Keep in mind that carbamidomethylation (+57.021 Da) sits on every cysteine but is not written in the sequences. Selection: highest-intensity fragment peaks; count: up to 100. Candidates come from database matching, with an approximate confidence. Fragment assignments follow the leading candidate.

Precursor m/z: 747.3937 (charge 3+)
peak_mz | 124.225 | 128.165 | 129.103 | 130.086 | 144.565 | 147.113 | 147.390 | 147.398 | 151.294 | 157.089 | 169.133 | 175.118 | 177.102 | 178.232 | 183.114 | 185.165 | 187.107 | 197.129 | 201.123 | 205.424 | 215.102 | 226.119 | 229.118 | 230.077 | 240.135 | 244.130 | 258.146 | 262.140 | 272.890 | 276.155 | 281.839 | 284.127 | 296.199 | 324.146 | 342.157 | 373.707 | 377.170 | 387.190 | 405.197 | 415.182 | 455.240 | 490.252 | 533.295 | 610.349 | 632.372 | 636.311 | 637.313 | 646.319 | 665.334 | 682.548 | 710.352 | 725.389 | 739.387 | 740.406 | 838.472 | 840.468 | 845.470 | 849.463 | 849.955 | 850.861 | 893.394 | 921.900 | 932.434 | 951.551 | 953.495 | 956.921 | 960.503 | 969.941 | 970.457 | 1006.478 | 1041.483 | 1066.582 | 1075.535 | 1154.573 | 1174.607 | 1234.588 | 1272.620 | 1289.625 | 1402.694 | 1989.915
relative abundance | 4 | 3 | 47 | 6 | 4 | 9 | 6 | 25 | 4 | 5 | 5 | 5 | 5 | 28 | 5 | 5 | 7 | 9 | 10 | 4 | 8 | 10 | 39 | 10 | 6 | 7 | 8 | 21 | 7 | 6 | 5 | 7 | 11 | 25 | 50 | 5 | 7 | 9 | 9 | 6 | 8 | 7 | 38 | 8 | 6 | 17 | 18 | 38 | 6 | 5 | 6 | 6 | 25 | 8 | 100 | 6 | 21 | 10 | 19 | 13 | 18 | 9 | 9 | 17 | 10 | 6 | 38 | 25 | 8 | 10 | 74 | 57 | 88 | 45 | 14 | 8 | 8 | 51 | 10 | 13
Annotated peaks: 147.113: y(1); 276.155: y(2); 405.197: y(3); 533.295: y(4); 632.372: y(5); 373.707: y(6)^2; 845.470: y(7); 960.503: y(8); 1075.535: y(9); 1174.607: y(10); 1289.625: y(11); 1402.694: y(12); 849.463: y(15)^2; 229.118: b(2); 415.182: b(4); 739.387: b(7); 838.472: b(8); 951.551: b(9); 1066.582: b(10); 129.103: y(1)-H2O; 130.086: y(1)-NH3; 258.146: y(2)-H2O; 387.190: y(3)-H2O; 1272.620: y(11)-NH3; 636.311: y(11)-H2O^2; 201.123: a(2); 169.133: int. PV-CO; 187.107: int. DV-CO; 197.129: int. PV; 215.102: int. DV; 244.130: int. DK; 296.199: int. PVV
Sequences that fit:
- IDADKPVVIDVDDVNVKEEK | 99%
Mods: none; Matched intensity: 52%; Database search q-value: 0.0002; Organism: Trichoplusia ni

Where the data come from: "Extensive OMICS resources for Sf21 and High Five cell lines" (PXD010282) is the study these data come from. Organisms in this study: Spodoptera frugiperda and Trichoplusia ni. Experimental condition: strain: High Five; material: cells; extract: tryptic peptides, high pH reversed-phase prefractionated; method: MaxQuant Andromeda peak list, HCD FTMS. Protease for the digest: trypsin. Fragment m/z values are singly charged equivalents where a charge could be assigned, and as recorded otherwise.